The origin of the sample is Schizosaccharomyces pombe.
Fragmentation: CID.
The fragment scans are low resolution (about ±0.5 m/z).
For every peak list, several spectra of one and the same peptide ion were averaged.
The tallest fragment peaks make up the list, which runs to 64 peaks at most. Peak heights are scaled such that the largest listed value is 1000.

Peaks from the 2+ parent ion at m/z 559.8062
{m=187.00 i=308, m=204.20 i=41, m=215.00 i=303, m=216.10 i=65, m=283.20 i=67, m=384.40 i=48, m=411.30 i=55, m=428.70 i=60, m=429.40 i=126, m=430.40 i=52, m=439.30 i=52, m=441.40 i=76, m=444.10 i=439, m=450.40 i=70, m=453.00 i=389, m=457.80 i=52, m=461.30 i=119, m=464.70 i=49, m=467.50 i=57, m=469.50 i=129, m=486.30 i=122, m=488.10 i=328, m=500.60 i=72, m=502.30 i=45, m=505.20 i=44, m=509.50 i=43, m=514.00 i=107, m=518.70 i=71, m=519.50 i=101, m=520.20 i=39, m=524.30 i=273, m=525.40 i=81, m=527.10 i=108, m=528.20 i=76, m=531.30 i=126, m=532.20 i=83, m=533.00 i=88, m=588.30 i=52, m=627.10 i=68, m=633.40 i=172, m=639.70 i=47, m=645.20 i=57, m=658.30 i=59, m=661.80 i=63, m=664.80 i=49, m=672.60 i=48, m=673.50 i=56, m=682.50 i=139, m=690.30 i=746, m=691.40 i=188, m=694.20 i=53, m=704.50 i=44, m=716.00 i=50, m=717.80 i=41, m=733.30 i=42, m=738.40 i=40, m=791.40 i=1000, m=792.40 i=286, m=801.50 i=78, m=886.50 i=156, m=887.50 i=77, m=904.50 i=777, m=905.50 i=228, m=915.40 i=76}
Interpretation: TLLTGGDSGIGK
Probability correct: 0.99
Mods: none; Monoisotopic mass: 1117.5979 Da; Bonds covered: 6 of 11; From protein: Uncharacterized oxidoreductase C4H3.08 (SPAC4H3.08, Q10216); Residues: 45-56; Taxon: Schizosaccharomyces pombe
Peak identities: 204.20 is y2+ | 461.30 is y5+ | 633.40 is y7+ | 690.30 is y8+ | 791.40 is y9+ | 904.50 is y10+ | 453.00 is y10++ | 215.00 is b2+ | 429.40 is b4+ | 486.30 is b5+ | 658.30 is b7+ | 915.40 is b10+ | 886.50 is y10-H2O+ | 411.30 is b4-H2O+ | 691.40 is y8+ isotope | 792.40 is y9+ isotope | 905.50 is y10+ isotope